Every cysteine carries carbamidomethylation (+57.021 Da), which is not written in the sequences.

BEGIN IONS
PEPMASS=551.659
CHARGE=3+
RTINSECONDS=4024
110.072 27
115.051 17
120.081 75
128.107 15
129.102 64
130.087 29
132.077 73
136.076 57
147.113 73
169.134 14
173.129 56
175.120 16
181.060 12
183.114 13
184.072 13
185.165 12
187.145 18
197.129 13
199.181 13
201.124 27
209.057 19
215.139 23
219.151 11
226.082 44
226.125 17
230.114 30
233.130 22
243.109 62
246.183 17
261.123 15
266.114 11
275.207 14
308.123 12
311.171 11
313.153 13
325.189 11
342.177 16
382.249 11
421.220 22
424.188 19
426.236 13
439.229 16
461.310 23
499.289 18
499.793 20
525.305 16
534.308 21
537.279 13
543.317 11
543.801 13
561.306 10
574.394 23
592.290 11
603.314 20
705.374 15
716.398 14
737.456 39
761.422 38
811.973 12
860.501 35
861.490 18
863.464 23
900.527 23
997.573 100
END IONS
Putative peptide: VTQTLIPYYISVKK [confident]
Modified residues: none | Chemical formula: C79H129N17O21 | Matched intensity: 40% | Bond coverage: 9 of 13 | From protein: Multimerin-1 (MMRN1, Q13201) | Location: 869-882 | Observed mass: 1651.955 Da | Order not fixed by the main ion series: V1-T2, Q3-L5, S11-V12
Interpreted peaks: 129.102 = y1-H2O+, 130.087 = y1-NH3+, 136.076 = immonium Y, 147.113 = y1+, 173.129 = a2+, 183.114 = b2-H2O+, 201.124 = b2+, 275.207 = y2+, 311.171 = b3-H2O+, 424.188 = internal-PYY, 461.310 = y4+, 499.289 = y8++, 499.793 = y8++ isotope, 525.305 = b5-H2O+, 543.317 = b5+, 574.394 = y5+, 737.456 = y6+, 900.527 = y7+, 997.573 = y8+

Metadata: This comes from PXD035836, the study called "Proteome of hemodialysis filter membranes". The sample was taken from Homo sapiens. The sample: material: hemodialysis membrane eluate; clinical group: end stage renal disease; treatment: hemodialysis; extract: chaotropic buffer elution; time: day 5; method: Orbitrap Exploris 480 with FAIMS. The peptides come from proteins digested with trypsin. Peptides were fragmented with HCD.